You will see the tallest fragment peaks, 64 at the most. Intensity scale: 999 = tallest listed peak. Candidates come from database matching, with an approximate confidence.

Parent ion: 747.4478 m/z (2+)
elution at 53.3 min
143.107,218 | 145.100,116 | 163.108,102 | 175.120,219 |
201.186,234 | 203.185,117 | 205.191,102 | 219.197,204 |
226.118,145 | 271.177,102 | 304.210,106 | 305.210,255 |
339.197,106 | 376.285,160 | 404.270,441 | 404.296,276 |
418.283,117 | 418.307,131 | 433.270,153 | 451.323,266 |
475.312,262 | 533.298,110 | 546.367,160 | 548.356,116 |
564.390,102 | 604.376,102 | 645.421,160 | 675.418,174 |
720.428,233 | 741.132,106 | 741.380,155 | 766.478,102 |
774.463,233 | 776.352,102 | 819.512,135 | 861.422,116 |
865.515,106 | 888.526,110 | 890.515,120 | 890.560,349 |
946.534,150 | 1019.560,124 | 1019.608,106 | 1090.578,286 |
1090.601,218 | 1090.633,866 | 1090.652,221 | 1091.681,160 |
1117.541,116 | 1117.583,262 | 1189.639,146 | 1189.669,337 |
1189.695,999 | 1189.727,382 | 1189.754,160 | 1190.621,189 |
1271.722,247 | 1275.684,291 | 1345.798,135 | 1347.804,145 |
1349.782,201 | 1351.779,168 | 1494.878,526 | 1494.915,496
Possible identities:
  (+304.21)-VAEAVATFLIR | 0.99
Modified residues: an iTRAQ 8-plex tag on the N-terminus
Elemental formula: C62[13C]7H116N17[15N]O18
Monoisotopic mass: 1492.8920 Da
Matched intensity: 22%
Cleavages seen: 7 of 10
Protein's organism: Felis catus
Neutral mass: 1492.881 Da
Residues whose order the peaks leave open: A6-T7, F8-I10
Assignments:
1090.63 y10
890.56 y8
475.31 b2
720.43 y6
774.46 b5
175.12 y1
376.29 a1
946.53 b7
819.51 y7
548.36 y4
1019.61 y9
271.18 y2-NH3

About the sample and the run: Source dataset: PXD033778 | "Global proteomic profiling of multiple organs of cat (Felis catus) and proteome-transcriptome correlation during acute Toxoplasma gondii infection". Taxon: Felis catus. The sample: time: 7 days post-infection. The digesting enzyme was trypsin. These spectra were measured on TripleTOF 5600.